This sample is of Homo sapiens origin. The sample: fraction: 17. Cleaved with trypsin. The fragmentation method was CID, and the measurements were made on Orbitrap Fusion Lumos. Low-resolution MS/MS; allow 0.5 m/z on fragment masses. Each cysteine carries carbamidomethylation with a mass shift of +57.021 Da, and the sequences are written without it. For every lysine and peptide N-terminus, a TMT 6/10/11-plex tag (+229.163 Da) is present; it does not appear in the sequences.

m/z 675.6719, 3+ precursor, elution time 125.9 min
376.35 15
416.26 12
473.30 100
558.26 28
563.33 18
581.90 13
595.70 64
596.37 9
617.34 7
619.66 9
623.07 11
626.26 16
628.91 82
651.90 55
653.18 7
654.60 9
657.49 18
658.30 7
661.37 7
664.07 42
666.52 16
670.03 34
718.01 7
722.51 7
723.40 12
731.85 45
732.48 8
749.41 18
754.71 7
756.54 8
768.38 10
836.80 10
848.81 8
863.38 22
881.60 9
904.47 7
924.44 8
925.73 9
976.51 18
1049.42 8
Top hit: STELDSNWNWFQLR
P(correct): 0.99
Formula: C89[13C]4H134N23[15N]O27 | Precursor mass error: -0.8 ppm | Bonds covered: 6 of 13 | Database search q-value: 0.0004 | Observed mass: 2023.994 Da
Peak assignments: 416.26: y3; 563.33: y4; 581.90: b8(2+); 626.26: y9(2+); 670.03: precursor-H2O(3+); 731.85: b10(2+); 749.41: y5; 863.38: y6; 976.51: b7; 1049.42: y7